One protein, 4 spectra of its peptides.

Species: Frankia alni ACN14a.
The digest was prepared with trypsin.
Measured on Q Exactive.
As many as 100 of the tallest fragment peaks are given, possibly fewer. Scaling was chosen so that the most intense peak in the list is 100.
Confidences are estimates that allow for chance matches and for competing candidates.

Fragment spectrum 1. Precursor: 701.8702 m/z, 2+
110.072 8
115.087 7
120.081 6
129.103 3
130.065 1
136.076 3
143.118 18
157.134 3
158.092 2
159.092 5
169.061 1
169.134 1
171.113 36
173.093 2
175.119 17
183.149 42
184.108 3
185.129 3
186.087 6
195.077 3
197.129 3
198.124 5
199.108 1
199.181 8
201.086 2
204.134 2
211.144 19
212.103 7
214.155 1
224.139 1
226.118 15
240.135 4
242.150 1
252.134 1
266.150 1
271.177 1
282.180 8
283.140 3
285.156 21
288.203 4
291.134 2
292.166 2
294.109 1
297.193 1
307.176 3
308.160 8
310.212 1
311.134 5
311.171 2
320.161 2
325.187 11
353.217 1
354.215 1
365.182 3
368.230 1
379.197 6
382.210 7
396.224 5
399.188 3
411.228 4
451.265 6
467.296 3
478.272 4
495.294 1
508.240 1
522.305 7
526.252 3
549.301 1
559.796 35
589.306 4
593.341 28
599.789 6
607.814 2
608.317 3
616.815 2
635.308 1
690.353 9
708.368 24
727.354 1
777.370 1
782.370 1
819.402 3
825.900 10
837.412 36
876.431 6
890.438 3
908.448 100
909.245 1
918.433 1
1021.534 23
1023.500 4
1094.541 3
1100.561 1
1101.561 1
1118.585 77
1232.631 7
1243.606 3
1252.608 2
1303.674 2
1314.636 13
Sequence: VANPIAEDAAYLR, probability 99%
What each peak is: 136.076: imm Y; 143.118: a2; 157.134: int(IA-CO); 158.092: y1-NH3; 171.113: b2; 173.093: int(AE-CO); 175.119: y1; 183.149: int(PI-CO); 184.108: int(NP-CO); 185.129: int(IA); 186.087: int(AN); 201.086: int(AE); 211.144: int(PI); 212.103: int(NP); 271.177: y2-NH3; 282.180: int(PIA); 283.140: int(ANP); 285.156: b3; 288.203: y2; 325.187: int(NPI); 354.215: a4; 365.182: b4-NH3; 382.210: b4; 396.224: int(ANPI); 451.265: y3; 467.296: a5; 495.294: b5; 522.305: y4; 526.252: int(PIAED); 549.301: b6-NH3; 559.796: y10++; 593.341: y5; 607.814: y11-H2O++; 608.317: y11-H2O++ isotope; 616.815: y11++; 690.353: y6-H2O; 708.368: y6; 819.402: y7-H2O; 837.412: y7; 890.438: y8-H2O; 908.448: y8; 1021.534: y9; 1101.561: y10-NH3; 1118.585: y10; 1232.631: y11; 1303.674: y12

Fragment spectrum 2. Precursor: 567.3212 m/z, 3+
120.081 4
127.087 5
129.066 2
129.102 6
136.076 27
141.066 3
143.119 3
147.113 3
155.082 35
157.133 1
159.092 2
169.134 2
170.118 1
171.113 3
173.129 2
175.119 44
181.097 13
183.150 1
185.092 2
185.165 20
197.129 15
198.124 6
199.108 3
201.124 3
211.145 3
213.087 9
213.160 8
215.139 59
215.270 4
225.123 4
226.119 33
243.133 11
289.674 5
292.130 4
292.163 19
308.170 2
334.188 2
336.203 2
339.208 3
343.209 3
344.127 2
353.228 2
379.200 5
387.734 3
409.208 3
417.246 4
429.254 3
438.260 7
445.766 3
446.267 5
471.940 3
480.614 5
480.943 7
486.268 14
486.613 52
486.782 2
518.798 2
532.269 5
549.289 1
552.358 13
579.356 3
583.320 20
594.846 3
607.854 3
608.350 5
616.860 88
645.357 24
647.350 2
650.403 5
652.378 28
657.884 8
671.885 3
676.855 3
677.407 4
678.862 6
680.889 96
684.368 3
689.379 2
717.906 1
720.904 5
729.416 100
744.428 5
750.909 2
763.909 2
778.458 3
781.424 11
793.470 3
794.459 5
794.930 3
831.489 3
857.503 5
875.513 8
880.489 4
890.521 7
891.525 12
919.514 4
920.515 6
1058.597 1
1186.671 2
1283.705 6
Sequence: ELPGAPVRVPTPPVDR, probability 99%
What each peak is: 127.087: int(PG-CO); 129.066: int(GA); 155.082: int(PG); 169.134: int(PV-CO); 171.113: int(PT-CO); 175.119: y1; 181.097: int(PT-H2O); 183.150: int(LP-CO); 197.129: int(PV); 199.108: int(PT); 211.145: int(LP); 215.139: a2; 225.123: b2-H2O; 226.119: int(PGA); 243.133: b2; 292.163: y5++; 353.228: int(PVR); 379.200: b4-H2O; 409.208: int(PPVD); 486.268: y4; 486.613: y14+++; 518.798: y9++; 583.320: y5; 607.854: b12++; 608.350: y11-NH3++; 616.860: y11++; 650.403: int(PVRVPT); 652.378: y12++; 671.885: y13-H2O++; 680.889: y13++; 684.368: y6; 720.904: y14-NH3++; 729.416: y14++; 781.424: y7; 880.489: y8

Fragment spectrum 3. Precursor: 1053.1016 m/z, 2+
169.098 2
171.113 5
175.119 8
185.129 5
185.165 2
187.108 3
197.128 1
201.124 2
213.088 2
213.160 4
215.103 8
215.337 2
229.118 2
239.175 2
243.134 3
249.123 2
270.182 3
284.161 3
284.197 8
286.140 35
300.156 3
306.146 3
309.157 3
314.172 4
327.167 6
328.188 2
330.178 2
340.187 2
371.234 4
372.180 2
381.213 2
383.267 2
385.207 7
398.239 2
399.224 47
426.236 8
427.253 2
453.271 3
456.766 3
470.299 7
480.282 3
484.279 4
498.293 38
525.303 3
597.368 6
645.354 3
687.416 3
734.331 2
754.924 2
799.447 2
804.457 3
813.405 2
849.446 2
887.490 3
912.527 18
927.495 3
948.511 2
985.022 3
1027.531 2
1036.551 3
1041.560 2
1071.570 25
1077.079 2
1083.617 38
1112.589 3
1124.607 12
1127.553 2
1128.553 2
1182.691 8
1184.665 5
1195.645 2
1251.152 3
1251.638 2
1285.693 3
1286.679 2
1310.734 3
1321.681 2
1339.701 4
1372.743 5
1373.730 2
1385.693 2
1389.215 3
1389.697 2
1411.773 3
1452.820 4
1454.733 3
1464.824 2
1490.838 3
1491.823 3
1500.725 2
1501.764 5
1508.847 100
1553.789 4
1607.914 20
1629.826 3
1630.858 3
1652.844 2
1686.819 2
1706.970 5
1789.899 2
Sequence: DVALVVPTQVPVAEVTQALR, probability 99%
What each peak is: 171.113: int(VA); 175.119: y1; 185.129: int(AL); 185.165: int(LV-CO); 187.108: a2; 197.128: int(VP); 201.124: int(VT); 213.160: int(LV); 215.103: b2; 229.118: int(EV); 284.197: int(VAL); 286.140: b3; 300.156: int(VAE); 309.157: int(PTQ-H2O); 327.167: int(PTQ); 381.213: b4-H2O; 383.267: int(VALV); 399.224: b4; 426.236: int(VPTQ); 470.299: a5; 480.282: b5-H2O; 498.293: b5; 597.368: b6; 687.416: y6; 754.924: y14++; 804.457: y15++; 887.490: y8; 1083.617: y10; 1182.691: y11; 1310.734: y12; 1490.838: y14-H2O; 1491.823: y14-NH3; 1508.847: y14; 1607.914: y15; 1706.970: y16
Probably mixed in: FSLEGAESTIPTLDEVLER [z=2] - 645.354: y5; 734.331: b7; 1071.570: y9; 1285.693: y11; 1629.826: y15

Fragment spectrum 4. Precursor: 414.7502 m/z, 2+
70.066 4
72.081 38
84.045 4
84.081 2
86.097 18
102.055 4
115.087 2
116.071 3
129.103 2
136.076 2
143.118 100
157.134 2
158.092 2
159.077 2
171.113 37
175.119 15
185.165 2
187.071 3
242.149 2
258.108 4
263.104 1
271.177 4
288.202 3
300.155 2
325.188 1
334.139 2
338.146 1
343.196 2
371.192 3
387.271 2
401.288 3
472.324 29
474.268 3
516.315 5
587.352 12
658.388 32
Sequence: AVADALIR, probability 99%
What each peak is: 72.081: imm V; 86.097: imm L/I; 143.118: a2; 158.092: y1-NH3; 159.077: int(AD-CO); 171.113: b2; 175.119: y1; 187.071: int(AD); 242.149: b3; 258.108: int(ADA); 271.177: y2-NH3; 288.202: y2; 300.155: int(DAL); 371.192: int(ADAL); 401.288: y3; 472.324: y4; 587.352: y5; 658.388: y6

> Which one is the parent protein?
Phenylalanine--tRNA ligase beta subunit (pheT, Q0RFA4).

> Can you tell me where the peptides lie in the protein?
AVADALIR (46-53), VANPIAEDAAYLR (585-597), ELPGAPVRVPTPPVDR (630-645), DVALVVPTQVPVAEVTQALR (785-804).

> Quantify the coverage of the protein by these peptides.
Sequence coverage: 57/871 residues, 7%.